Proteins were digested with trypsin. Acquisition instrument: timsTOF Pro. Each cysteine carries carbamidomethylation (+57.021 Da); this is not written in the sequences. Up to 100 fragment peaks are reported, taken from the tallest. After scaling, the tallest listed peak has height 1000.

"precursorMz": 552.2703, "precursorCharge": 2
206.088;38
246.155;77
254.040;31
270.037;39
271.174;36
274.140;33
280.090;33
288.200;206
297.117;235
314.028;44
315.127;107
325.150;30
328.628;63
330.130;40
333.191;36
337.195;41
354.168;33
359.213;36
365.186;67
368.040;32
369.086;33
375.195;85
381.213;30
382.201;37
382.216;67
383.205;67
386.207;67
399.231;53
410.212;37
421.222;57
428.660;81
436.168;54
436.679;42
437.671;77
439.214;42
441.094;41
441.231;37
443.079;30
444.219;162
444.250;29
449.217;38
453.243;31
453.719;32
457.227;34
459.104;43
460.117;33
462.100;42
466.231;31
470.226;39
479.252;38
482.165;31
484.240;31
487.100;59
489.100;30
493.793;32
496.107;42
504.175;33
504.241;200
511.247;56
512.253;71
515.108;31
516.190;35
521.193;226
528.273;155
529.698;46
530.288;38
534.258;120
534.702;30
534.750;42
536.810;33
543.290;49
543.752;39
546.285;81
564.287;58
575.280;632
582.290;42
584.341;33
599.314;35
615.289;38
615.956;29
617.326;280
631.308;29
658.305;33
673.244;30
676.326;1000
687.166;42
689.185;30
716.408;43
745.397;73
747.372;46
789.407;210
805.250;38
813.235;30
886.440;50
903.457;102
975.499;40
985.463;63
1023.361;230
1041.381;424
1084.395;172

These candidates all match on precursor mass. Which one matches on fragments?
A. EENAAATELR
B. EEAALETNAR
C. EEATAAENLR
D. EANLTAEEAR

Option: D; peptide: EANLTAEEAR.

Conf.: confident, 99%
Matched peaks:
246.16: y(2)
297.12: b(3)-18
315.13: b(3)
330.13: int. AEE
375.20: y(3)
386.21: y(7)-18^2
504.24: y(4)
511.25: b(5)-18
543.75: p-17^2
575.28: y(5)
582.29: b(6)-18
658.31: y(6)-18
676.33: y(6)
789.41: y(7)
886.44: y(8)-17
903.46: y(8)